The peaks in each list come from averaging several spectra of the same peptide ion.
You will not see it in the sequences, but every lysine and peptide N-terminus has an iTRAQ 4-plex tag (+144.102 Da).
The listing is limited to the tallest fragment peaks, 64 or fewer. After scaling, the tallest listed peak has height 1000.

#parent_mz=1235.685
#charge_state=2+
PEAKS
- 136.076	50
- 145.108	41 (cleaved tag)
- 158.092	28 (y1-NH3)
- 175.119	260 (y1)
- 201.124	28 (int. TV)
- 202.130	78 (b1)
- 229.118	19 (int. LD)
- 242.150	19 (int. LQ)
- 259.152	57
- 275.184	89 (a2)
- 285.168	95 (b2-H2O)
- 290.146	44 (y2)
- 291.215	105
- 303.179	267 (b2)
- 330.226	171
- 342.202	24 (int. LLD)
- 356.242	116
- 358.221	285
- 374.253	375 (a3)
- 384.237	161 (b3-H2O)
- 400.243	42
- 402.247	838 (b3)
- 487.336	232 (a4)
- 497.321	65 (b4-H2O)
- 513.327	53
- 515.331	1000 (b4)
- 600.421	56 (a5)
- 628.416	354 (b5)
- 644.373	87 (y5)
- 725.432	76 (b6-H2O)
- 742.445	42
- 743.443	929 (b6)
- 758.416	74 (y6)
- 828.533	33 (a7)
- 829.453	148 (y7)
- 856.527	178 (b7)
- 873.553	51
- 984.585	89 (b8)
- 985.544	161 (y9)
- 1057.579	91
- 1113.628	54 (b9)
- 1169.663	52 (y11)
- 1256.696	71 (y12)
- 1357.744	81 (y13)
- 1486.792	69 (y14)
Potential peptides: {"GTVLLDLQETSLAGVANQLLDR": "99%"}
Theoretical neutral mass: 2469.3561 Da

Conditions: Species: Plasmodium falciparum. Ions fragmented via HCD.